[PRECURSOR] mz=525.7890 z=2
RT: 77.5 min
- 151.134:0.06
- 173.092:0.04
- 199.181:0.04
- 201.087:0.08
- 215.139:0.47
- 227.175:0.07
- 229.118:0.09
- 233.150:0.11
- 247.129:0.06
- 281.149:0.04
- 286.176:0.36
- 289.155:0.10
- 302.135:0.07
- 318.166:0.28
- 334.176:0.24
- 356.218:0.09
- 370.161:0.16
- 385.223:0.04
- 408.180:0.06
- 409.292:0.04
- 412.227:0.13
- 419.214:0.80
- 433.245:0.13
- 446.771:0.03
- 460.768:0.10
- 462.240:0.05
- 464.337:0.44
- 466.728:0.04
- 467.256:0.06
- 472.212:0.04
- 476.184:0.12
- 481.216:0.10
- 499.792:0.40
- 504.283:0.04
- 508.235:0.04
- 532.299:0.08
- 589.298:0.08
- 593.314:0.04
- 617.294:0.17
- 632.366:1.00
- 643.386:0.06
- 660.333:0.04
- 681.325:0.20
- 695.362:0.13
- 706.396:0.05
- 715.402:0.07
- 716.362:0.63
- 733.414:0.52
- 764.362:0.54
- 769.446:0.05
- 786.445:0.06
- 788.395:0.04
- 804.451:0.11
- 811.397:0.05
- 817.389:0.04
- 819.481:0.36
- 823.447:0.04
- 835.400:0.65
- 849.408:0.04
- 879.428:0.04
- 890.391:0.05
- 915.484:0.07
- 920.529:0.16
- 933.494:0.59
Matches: {"ILEYLTAEV": "99%"}
Theoretical neutral mass: 1049.5645 Da | Precursor mass error: -1.0 ppm | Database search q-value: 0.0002 | Order taken from the database: none
Fragment matches: 199.181: a2, 227.175: b2, 229.118: y2-H2O, 247.129: y2, 302.135: TAE internal, 318.166: y3, 356.218: b3, 419.214: y4, 532.299: y5, 632.366: b5, 695.362: y6, 715.402: b6-H2O, 733.414: b6, 786.445: b7-H2O, 804.451: b7, 915.484: b8-H2O, 933.494: b8
Apparently also in the isolation window: GLYPDAFAPV, charge 2, m/z 525.27; its peaks: 215.139: y2, 286.176: y3, 334.176: b3, 433.245: y4, 504.283: y5, 617.294: b6, 716.362: y7, 764.362: b7, 835.400: b8, 879.428: y8

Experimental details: organism=Homo sapiens. The sample: material: CD34-enriched hematopoietic progenitor cells from mobilized blood; clinical group: benign (no hematological malignancy); extract: HLA class I peptides (W6/32 immunoaffinity); method: nano-LC-MS/MS, Orbitrap Fusion Lumos, CID, positive. Prep note: protease digestion skipped. The fragments were produced by CID.